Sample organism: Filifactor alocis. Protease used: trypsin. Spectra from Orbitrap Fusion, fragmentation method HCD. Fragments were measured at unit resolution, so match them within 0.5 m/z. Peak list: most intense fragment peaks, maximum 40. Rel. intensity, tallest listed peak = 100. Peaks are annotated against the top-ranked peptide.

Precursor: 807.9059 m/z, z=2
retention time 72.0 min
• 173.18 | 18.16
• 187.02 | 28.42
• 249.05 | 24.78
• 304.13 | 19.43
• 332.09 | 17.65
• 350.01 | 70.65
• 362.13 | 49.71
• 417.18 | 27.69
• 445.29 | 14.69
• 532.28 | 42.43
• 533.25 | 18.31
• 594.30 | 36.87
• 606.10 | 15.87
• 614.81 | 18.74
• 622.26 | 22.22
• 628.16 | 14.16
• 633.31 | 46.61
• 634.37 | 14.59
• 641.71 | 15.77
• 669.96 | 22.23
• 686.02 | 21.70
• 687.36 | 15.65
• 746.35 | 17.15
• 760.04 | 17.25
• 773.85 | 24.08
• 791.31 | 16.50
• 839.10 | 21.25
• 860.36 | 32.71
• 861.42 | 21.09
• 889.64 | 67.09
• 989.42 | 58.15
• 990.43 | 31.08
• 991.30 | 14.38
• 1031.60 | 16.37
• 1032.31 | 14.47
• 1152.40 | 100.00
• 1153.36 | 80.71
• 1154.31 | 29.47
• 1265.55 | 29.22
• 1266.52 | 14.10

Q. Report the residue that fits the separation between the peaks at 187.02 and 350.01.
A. Subtraction gives 162.99, which matches the residue mass of tyrosine (Y) (163.06).

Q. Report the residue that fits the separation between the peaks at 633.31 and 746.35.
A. Here the gap is 113.04, a match for leucine or isoleucine (L/I) with its residue mass of 113.08.

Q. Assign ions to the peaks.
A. y(3) at 362.13, y(5) at 532.28, y(6) at 633.31, y(7) at 746.35, y(8) at 860.36, y(9) at 989.42, y(10) at 1152.40, y(11) at 1265.55, b(2) at 187.02, b(3) at 350.01, b(3)-H2O at 332.09, y(5) M+1 at 533.25, y(6) M+1 at 634.37, y(8) M+1 at 861.42, y(9) M+1 at 990.43, y(10) M+1 at 1153.36, y(11) M+1 at 1266.52

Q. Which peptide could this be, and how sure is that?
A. EGYIYENITGITNK
Confidence in the match: 99%

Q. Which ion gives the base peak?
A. What appears at m/z 1152.40 is y(10), namely the last 10 residues (YENITGITNK), charge 1+.

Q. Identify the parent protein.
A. UDP-N-acetylmuramoylalanine--D-glutamate ligase (murD, D6GRV0), residues 247 to 260.

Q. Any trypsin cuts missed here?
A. Missed sites: 0.